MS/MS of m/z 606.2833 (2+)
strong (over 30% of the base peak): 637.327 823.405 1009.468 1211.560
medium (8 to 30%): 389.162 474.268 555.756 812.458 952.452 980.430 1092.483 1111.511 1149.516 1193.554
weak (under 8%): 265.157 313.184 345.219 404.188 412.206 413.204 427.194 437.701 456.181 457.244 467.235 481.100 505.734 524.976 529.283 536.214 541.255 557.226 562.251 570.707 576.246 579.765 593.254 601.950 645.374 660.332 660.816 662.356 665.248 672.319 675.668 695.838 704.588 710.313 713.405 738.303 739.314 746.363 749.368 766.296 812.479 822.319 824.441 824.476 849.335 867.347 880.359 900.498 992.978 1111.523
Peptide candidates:
  TTGEWYEIGR | 0.99
PTMs: none; Mass error: -8.1 ppm; Intensity explained: 65%; Cleavages seen: 8 of 9; Neutral mass: 1210.552 Da; Order not fixed by the main ion series: G9-R10
Assigned peaks: y3 at 345.219, b4 at 389.162, y6^2 at 412.206, y4-17 at 457.244, y4 at 474.268, int(GEWY) at 536.214, y9^2 at 555.756, b5-18 at 557.226, y5 at 637.327, a6 at 710.313, b6 at 738.303, y6 at 823.405, b7-18 at 849.335, b7 at 867.347, y7 at 952.452, b8 at 980.430, y8 at 1009.468, p at 1211.560

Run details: Digestion enzyme: trypsin. The fragmentation method was CID, and the measurements were made on timsTOF Pro.